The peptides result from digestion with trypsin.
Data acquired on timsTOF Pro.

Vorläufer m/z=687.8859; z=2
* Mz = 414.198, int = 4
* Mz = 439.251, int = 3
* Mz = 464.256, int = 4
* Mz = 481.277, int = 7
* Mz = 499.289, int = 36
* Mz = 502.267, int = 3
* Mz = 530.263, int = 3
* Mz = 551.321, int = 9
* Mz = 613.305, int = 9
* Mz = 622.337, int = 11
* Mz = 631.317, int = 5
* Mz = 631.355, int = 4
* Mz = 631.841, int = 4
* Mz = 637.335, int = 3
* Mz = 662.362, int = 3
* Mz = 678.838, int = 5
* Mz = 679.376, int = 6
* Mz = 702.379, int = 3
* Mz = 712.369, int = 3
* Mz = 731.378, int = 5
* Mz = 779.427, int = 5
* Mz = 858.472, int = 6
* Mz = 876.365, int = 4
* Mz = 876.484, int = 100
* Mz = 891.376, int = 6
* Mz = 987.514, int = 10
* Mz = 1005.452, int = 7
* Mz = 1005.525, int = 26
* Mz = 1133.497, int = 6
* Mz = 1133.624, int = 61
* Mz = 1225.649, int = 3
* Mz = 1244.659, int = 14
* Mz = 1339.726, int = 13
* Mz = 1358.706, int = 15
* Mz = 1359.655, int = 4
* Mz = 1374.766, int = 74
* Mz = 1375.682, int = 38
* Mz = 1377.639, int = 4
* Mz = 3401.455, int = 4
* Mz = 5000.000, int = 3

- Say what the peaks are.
  551.321 (y5), 779.427 (y7 +VE), 876.484 (y8 +P), 1005.525 (y9 +E), 1133.624 (y10 +K), 499.289 (b4), 858.472 (y8-H2O), 987.514 (y9-H2O), 1244.659 (y11-NH3), 622.337 (y11-H2O^2), 481.277 (b4-H2O), 679.376 (precursor-NH3^2), 1374.766 (precursor), 530.263 (int PVEGF)

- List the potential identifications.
  LQKEPVEGFTVK
Est. probability: 99%

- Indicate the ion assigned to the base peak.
  You are looking at y8 at m/z 876.484, which corresponds to the last 8 residues (PVEGFTVK), charge 1+.

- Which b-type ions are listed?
  b4.

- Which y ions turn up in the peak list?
  y5, y7, y8, y9 and y10.